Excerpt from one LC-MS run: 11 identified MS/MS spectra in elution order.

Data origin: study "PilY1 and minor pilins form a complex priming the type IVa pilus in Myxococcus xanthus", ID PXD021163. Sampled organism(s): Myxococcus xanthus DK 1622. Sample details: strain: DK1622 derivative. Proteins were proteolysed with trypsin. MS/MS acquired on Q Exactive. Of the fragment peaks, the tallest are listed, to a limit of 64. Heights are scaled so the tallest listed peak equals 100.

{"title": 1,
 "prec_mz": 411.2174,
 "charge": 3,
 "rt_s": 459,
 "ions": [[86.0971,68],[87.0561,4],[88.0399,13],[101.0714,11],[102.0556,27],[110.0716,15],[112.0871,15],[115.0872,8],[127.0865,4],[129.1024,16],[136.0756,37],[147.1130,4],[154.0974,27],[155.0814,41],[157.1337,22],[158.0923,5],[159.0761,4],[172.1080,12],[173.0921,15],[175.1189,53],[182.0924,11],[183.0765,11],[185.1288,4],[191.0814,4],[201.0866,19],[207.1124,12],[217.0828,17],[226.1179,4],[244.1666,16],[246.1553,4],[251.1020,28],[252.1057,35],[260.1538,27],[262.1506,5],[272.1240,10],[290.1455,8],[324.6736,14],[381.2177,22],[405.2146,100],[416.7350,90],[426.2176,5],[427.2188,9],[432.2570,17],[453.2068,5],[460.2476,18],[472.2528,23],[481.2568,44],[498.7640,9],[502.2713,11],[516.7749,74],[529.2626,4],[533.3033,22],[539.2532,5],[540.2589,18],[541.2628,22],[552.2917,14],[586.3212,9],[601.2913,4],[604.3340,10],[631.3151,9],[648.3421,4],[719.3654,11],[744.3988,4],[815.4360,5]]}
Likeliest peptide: QAAEALESTRR
Confidence: confident
Theoretical neutral mass: 1230.6317 Da | Mass error: -1.0 ppm | Backbone bonds with an ion: 8 of 10 | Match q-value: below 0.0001 | Protein: Efflux transporter, HAE1 family, outer membrane efflux protein (MXAN_5030, Q1D2D8) | Species: Myxococcus xanthus | Stretches of unproven order: S8-R10
Peak annotations:
  405.2146 p-H2O+++
  416.7350 y7++
  516.7749 y9++
  86.0971 immonium L/I
  175.1189 y1
  481.2568 y8++
  260.1538 y4++
  102.0556 immonium E
  472.2528 y8-H2O++
  157.1337 int. AL-CO
  381.2177 y6++
  201.0866 int. AE
  217.0828 int. ES
  112.0871 immonium R-NH3
  173.0921 int. AE-CO
  324.6736 y5++
  552.2917 y10++
  172.1080 a2
  502.2713 y4-NH3
  101.0714 a1
  182.0924 b2-H2O
  183.0765 b2-NH3
  272.1240 int. AAE
  631.3151 y5-NH3
  453.2068 b5-H2O
  158.0923 y1-NH3
  815.4360 y7-NH3
  185.1288 int. AL
  529.2626 b10++
  648.3421 y5
  744.3988 y6-NH3

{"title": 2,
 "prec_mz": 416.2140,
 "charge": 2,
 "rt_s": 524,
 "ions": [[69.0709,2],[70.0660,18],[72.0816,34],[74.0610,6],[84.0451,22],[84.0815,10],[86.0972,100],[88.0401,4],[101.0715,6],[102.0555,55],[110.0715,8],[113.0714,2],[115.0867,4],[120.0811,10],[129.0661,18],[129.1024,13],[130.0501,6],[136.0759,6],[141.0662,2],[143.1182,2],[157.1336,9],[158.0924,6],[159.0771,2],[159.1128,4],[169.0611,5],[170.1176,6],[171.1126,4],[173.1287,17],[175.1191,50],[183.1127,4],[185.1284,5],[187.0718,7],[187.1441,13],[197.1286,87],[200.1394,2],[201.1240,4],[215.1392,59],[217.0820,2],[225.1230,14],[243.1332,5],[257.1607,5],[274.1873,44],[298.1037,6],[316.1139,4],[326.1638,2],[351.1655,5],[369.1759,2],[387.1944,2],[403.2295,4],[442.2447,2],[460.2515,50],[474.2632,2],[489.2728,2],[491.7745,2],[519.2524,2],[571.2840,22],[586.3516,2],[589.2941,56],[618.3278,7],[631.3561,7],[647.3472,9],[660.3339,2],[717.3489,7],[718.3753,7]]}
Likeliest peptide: EIEGEVR
Confidence: confident
Theoretical neutral mass: 830.4134 Da | Mass error: +0.1 ppm | Backbone bonds with an ion: 5 of 6 | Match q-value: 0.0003 | Protein: Outer membrane efflux protein (MXAN_4176, Q1D4S2) | Species: Myxococcus xanthus | Stretches of unproven order: E1-I2
Peak annotations:
  86.0972 immonium L/I
  215.1392 a2
  589.2941 y5
  102.0555 a1
  460.2515 y4
  175.1191 y1
  274.1873 y2
  72.0816 immonium V
  84.0451 immonium E-H2O
  571.2840 y5-H2O
  225.1230 b2-H2O
  187.0718 int. EG
  158.0924 y1-NH3
  298.1037 int. EGE-H2O
  169.0611 int. EG-H2O
  243.1332 b2
  257.1607 y2-NH3
  403.2295 y3
  316.1139 int. EGE
  159.0771 int. EG-CO
  442.2447 y4-H2O

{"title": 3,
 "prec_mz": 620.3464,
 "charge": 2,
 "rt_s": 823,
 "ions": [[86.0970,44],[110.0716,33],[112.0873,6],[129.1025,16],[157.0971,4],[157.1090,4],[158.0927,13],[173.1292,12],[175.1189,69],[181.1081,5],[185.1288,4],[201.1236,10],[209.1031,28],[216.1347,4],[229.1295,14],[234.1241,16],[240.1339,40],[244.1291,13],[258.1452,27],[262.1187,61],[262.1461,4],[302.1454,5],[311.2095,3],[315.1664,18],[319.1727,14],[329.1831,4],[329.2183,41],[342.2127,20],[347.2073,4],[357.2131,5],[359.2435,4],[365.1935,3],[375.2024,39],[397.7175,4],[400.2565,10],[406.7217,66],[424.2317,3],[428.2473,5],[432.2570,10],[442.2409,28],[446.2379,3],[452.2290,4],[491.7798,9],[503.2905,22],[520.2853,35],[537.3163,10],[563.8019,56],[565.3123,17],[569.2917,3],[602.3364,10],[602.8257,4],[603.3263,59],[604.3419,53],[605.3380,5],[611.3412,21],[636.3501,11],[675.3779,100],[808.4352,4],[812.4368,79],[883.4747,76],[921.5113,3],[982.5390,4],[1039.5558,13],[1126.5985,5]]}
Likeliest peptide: LSGVAHATAIGSR
Confidence: confident
Theoretical neutral mass: 1238.6731 Da | Mass error: +4.1 ppm | Backbone bonds with an ion: 11 of 12 | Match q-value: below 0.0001 | Protein: Lipoprotein (MXAN_3102, Q1D7R8) | Species: Myxococcus xanthus | Stretches of unproven order: G11-S12
Peak annotations:
  675.3779 y7
  812.4368 y8
  883.4747 y9
  175.1189 y1
  406.7217 y8++
  563.8019 y12++
  604.3419 y6
  86.0970 immonium L/I
  329.2183 a4
  240.1339 b3-H2O
  520.2853 y11++
  110.0716 immonium H
  209.1031 int. AH
  442.2409 y9++
  258.1452 b3
  503.2905 y5
  611.3412 p-H2O++
  315.1664 int. SGVA
  565.3123 b6
  129.1025 int. GV-CO
  319.1727 y3
  158.0927 y1-NH3
  1039.5558 y11
  244.1291 int. SGV
  173.1292 a2
  636.3501 b7
  400.2565 a5
  201.1236 b2
  432.2570 y4
  537.3163 a6
  491.7798 y10++
  112.0873 immonium R-NH3
  428.2473 b5
  1126.5985 y12
  357.2131 b4
  302.1454 y3-NH3
  181.1081 int. AH-CO
  157.0971 int. GV
  185.1288 int. AI
  808.4352 b9
  329.1831 int. AIGS
  982.5390 y10
  157.1090 y1-H2O
  397.7175 y8-H2O++
  921.5113 b10
  365.1935 int. GVAH

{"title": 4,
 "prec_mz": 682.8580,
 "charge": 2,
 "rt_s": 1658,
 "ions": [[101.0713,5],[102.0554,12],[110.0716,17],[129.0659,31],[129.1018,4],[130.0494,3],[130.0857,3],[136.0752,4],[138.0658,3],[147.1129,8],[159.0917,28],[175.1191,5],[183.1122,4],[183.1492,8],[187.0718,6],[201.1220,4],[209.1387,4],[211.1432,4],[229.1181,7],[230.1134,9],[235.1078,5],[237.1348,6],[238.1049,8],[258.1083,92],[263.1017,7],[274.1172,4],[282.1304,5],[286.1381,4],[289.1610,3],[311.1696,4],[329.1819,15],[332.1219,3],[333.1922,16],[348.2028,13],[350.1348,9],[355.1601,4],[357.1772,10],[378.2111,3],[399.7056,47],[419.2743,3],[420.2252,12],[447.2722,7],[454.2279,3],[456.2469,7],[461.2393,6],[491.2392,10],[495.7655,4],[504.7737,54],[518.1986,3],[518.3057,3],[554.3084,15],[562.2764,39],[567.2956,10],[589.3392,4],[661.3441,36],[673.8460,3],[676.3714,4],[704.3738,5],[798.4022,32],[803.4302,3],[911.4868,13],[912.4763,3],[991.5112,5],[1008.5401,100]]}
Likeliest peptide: AGEVPLHVAAMGGR
Confidence: confident
Theoretical neutral mass: 1363.7031 Da | Mass error: -1.2 ppm | Backbone bonds with an ion: 11 of 13 | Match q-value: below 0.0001 | Protein: Lipoprotein (MXAN_2423, Q1D9N0) | Species: Myxococcus xanthus | Stretches of unproven order: A1-G2, A10-M11
Peak annotations:
  1008.5401 y10
  258.1083 b3
  504.7737 y10++
  399.7056 y8++
  562.2764 y6
  661.3441 y7
  798.4022 y8
  129.0659 b2
  110.0716 immonium H
  554.3084 y11++
  329.1819 a4
  348.2028 int. PLH
  911.4868 y9
  102.0554 immonium E
  491.2392 y5
  357.1772 b4
  567.2956 b12++
  230.1134 a3
  183.1492 int. PL-CO
  447.2722 int. VPLH
  229.1181 int. EV
  456.2469 y9++
  237.1348 int. HV
  187.0718 int. GE
  704.3738 b7
  991.5112 y10-NH3
  175.1191 y1
  101.0713 a2
  286.1381 int. GEV
  209.1387 int. HV-CO
  201.1220 int. EV-CO
  211.1432 int. PL
  289.1610 y3
  518.3057 int. PLHVA
  454.2279 b5

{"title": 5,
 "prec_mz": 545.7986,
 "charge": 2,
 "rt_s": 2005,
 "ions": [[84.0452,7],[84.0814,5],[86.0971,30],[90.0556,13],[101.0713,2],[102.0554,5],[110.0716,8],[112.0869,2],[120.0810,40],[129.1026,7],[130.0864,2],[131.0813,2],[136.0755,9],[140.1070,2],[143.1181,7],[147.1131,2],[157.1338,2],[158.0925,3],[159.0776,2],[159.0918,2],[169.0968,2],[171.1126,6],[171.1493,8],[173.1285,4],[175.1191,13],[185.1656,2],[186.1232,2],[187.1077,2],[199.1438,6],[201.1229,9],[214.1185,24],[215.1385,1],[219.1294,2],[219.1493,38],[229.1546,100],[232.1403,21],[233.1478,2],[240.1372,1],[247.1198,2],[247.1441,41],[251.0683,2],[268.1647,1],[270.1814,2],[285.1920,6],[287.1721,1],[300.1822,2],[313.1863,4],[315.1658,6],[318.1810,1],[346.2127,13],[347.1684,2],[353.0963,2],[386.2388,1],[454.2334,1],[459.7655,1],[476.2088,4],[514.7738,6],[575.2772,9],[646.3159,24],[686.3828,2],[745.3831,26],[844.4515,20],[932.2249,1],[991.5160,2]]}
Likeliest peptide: VFVVAVEDGR
Confidence: confident
Theoretical neutral mass: 1089.5819 Da | Mass error: +0.7 ppm | Backbone bonds with an ion: 9 of 9 | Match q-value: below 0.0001 | Protein: Lipoprotein (MXAN_6577, Q1CY24) | Species: Myxococcus xanthus | Stretches of unproven order: none
Peak annotations:
  247.1441 b2
  120.0810 immonium F
  219.1493 a2
  745.3831 y7
  646.3159 y6
  232.1403 y2
  844.4515 y8
  346.2127 b3
  175.1191 y1
  575.2772 y5
  171.1493 int. VV-CO
  84.0452 immonium E-H2O
  143.1181 int. VA-CO
  171.1126 int. VA
  199.1438 int. VV
  102.0554 immonium E
  476.2088 y4
  158.0925 y1-NH3
  347.1684 y3
  270.1814 int. VVA
  112.0869 immonium R-NH3
  991.5160 y9

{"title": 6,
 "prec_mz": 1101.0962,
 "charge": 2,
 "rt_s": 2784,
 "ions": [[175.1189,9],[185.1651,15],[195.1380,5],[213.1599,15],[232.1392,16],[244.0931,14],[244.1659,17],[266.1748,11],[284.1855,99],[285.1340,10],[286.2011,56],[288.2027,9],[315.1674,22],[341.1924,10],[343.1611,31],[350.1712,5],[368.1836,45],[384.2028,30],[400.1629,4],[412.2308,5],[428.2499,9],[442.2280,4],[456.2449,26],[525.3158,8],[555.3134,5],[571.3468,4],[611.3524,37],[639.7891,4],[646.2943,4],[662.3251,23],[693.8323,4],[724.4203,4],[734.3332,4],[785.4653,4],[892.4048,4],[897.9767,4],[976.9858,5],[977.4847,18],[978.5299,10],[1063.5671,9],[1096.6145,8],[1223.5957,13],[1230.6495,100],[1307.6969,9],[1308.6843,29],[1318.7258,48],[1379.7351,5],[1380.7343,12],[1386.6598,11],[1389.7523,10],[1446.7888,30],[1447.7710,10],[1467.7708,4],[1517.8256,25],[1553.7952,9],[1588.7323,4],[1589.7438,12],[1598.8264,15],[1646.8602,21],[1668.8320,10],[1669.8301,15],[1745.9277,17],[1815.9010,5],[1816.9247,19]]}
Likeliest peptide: AGDVIVEAGAPAEHVFLLAHGK
Confidence: fairly confident
Theoretical neutral mass: 2200.1641 Da | Mass error: +6.3 ppm | Backbone bonds with an ion: 12 of 21 | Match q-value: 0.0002 | Protein: Cyclic nucleotide-binding domain protein (MXAN_6249, Q1CYZ5) | Species: Myxococcus xanthus | Stretches of unproven order: A1-D3, P11-V15, F16-L17, H20-K22
Peak annotations:
  1318.7258 y12
  343.1611 b4
  1446.7888 y14
  456.2449 b5
  1517.8256 y15
  315.1674 a4
  1646.8602 y16
  1745.9277 y17
  244.0931 b3
  1389.7523 y13
  341.1924 y3
  428.2499 a5
  525.3158 y5
  412.2308 y4
  555.3134 b6
  785.4653 y7
Likely also present: FVHFDSSAPDAASAALPPELR (2+), giving y1 175.1189, y2 288.2027, b3 384.2028, y5 611.3524, b5 646.2943, y13 1307.6969

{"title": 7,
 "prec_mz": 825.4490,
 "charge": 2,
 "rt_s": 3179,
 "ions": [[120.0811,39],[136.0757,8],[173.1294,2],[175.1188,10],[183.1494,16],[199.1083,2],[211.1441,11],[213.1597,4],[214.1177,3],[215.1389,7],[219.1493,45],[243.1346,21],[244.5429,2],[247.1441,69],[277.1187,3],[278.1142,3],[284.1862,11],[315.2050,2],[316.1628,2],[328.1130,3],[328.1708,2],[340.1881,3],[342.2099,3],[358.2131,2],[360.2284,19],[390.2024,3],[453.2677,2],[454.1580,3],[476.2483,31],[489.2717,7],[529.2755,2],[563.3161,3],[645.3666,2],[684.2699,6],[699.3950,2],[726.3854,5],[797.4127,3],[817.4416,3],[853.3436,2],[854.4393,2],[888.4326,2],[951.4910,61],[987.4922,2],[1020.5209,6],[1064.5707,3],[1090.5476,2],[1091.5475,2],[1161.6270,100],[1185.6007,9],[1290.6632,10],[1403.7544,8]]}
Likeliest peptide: FVLEPLPGAYSVTTR
Confidence: confident
Theoretical neutral mass: 1648.8825 Da | Mass error: +0.6 ppm | Backbone bonds with an ion: 10 of 14 | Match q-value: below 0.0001 | Protein: Lipoprotein (MXAN_2270, Q1DA32) | Species: Myxococcus xanthus | Stretches of unproven order: F1-V2, S11-T14
Peak annotations:
  1161.6270 y11
  247.1441 b2
  951.4910 y9
  219.1493 a2
  120.0811 immonium F
  476.2483 y9++
  243.1346 int. LE
  360.2284 b3
  183.1494 int. PL-CO
  211.1441 int. PL
  1290.6632 y12
  175.1188 y1
  1403.7544 y13
  136.0757 immonium Y
  489.2717 b4
  215.1389 int. LE-CO
  726.3854 y6
  213.1597 int. VL
  1064.5707 y10
  563.3161 y5
  797.4127 y7
  390.2024 y7-H2O++
  340.1881 int. LEP
  854.4393 y8
  453.2677 int. LEPL

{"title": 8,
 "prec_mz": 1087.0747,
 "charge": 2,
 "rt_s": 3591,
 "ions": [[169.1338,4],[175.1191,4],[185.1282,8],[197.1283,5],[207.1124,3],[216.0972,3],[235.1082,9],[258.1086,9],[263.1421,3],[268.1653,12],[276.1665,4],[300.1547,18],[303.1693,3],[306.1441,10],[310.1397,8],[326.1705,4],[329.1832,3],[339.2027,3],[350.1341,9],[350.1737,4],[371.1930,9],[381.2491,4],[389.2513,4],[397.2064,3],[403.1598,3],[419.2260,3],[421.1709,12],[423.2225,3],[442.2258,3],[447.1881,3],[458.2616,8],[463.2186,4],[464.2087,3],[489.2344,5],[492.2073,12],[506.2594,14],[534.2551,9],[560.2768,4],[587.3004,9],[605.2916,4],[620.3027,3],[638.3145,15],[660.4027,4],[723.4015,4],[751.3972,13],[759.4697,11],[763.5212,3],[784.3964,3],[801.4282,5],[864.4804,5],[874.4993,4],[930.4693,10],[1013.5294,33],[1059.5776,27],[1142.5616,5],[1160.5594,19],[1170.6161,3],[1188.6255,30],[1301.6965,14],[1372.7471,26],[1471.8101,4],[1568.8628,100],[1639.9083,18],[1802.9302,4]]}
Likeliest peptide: LADAYAPVAIEGQDVSALLTR
Confidence: confident
Theoretical neutral mass: 2172.1426 Da | Mass error: -3.6 ppm | Backbone bonds with an ion: 16 of 20 | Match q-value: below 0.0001 | Protein: IF-2 protein (MXAN_5056, Q1D2B2) | Species: Myxococcus xanthus | Stretches of unproven order: L1-A2, G12-Q13, S16-L18
Peak annotations:
  1568.8628 y15
  1188.6255 y11
  1059.5776 y10
  1372.7471 y13
  300.1547 b3
  1639.9083 y16
  506.2594 a5
  1301.6965 y12
  268.1653 int. APV
  421.1709 int. ADAY
  759.4697 y7
  306.1441 int. AYA
  371.1930 b4
  350.1341 int. DAY
  534.2551 b5
  235.1082 int. AY
  258.1086 int. ADA
  185.1282 b2
  197.1283 int. PV
  605.2916 b6
  874.4993 y8
  389.2513 y3
  276.1665 y2
  1471.8101 y14
  175.1191 y1
  381.2491 int. PVAI
  169.1338 int. PV-CO
  660.4027 y6
  1170.6161 y11-H2O
  339.2027 int. APVA
  207.1124 int. AY-CO

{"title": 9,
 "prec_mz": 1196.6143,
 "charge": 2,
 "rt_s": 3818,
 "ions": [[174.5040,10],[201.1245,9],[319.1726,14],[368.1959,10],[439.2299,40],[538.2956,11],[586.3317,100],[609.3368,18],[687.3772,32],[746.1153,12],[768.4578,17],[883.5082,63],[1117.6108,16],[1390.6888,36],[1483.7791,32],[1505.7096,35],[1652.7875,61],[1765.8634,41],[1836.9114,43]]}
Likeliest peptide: SLAGGAVALFDGTDFSPVTPGISGR
Confidence: fairly confident
Theoretical neutral mass: 2391.2070 Da | Mass error: +2.9 ppm | Backbone bonds with an ion: 11 of 24 | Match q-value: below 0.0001 | Protein: SbsA Ig-like domain-containing protein (MXAN_5408, Q1D1B8) | Species: Myxococcus xanthus | Stretches of unproven order: S1-L2, A3-V7, G12-D14, F15-S16, P17-V18, P20-I22, S23-R25
Peak annotations:
  586.3317 y6
  883.5082 y9
  1652.7875 y16
  1836.9114 y18
  1765.8634 y17
  439.2299 b6-H2O
  1390.6888 y14
  1505.7096 y15
  687.3772 y7
  609.3368 b8-H2O
  1117.6108 y11
  319.1726 y3
  538.2956 b7-H2O
  368.1959 b5-H2O
  201.1245 b2

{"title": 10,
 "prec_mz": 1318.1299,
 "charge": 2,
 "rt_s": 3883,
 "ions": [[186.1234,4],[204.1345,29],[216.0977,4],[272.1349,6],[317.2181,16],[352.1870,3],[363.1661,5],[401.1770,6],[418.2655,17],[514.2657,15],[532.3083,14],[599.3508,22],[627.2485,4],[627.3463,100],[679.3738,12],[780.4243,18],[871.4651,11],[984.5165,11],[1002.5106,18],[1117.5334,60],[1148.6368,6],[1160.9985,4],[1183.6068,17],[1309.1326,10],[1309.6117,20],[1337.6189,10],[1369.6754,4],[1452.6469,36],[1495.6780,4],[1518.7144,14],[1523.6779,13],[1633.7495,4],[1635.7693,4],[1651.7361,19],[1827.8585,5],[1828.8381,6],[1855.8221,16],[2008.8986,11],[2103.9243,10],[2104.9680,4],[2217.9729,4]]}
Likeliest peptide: RDELLPFMDGYDAQGFTFNTLGK
Confidence: confident
Theoretical neutral mass: 2634.2424 Da | Mass error: +1.1 ppm | Backbone bonds with an ion: 17 of 22 | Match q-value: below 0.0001 | Protein: Lipoprotein (MXAN_6709, Q1CXP7) | Species: Myxococcus xanthus | Stretches of unproven order: R1-D2, P6-F7, G10-Y11, G15-F16, G22-K23
Peak annotations:
  627.3463 b5
  1117.5334 b9
  1452.6469 b12
  204.1345 y2
  599.3508 a5
  1309.6117 p-NH3++
  1651.7361 b14
  1002.5106 b8
  780.4243 y7
  1183.6068 y11
  418.2655 y4
  317.2181 y3
  1855.8221 b16
  514.2657 b4
  1518.7144 y14
  532.3083 y5
  1523.6779 b13
  679.3738 y6
  871.4651 b7
  984.5165 y9
  2008.8986 y18
  1309.1326 p-H2O++
  2103.9243 b18
  1337.6189 b11
  272.1349 b2
  401.1770 b3
  363.1661 int. TFN
  1633.7495 y15
  186.1234 y2-H2O
  2217.9729 b19
  2104.9680 y19-NH3
  1495.6780 a13
  216.0977 int. NT

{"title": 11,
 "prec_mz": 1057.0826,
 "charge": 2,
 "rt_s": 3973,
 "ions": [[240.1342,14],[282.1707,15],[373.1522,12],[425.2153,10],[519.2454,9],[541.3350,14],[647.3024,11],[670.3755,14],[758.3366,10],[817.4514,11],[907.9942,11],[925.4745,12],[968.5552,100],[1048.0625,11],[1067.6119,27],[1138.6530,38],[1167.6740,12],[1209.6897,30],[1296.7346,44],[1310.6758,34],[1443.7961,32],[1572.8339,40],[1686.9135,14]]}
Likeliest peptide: AVEKLEFSAAVPDVLAALGGR
Confidence: fairly confident
Theoretical neutral mass: 2112.1579 Da | Mass error: -3.4 ppm | Backbone bonds with an ion: 7 of 20 | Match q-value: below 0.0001 | Protein: Isochorismatase family protein (MXAN_2947, Q1D866) | Species: Myxococcus xanthus | Stretches of unproven order: A1-L5, P12-R21
Peak annotations:
  968.5552 y10
  1296.7346 y14
  1572.8339 y16
  1138.6530 y12
  1443.7961 y15
  1209.6897 y13
  1067.6119 y11
  670.3755 b6
  541.3350 b5
  1048.0625 p-H2O++
  817.4514 b7